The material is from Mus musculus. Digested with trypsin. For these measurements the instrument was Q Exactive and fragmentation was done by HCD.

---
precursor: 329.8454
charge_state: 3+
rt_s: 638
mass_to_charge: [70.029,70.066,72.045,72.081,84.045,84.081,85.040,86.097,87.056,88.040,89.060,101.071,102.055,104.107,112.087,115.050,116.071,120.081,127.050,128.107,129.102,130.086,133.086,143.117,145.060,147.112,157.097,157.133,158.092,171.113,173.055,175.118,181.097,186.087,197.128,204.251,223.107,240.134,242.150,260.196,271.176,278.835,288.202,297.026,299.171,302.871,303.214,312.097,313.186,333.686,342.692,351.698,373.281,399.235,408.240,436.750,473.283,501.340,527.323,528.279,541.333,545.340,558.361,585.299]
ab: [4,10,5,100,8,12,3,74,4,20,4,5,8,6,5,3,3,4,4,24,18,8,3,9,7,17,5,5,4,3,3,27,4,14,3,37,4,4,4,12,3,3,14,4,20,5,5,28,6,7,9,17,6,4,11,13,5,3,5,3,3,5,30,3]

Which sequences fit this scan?
DGLREEIR
Reliability: 99%
Competing matches: n/a

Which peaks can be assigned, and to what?
175.118 y1, 288.202 y2, 351.698 y5^2+, 408.240 y6^2+, 436.750 y7^2+, 173.055 b2, 158.092 y1-17, 271.176 y2-17, 399.235 y3-18, 528.279 y4-18, 342.692 y5-18^2+, 88.040 a1, 145.060 a2, 84.045 E-18 immonium, 86.097 L/I immonium, 102.055 E immonium, 112.087 R-17 immonium

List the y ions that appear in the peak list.
y1, y2, y5, y6 and y7.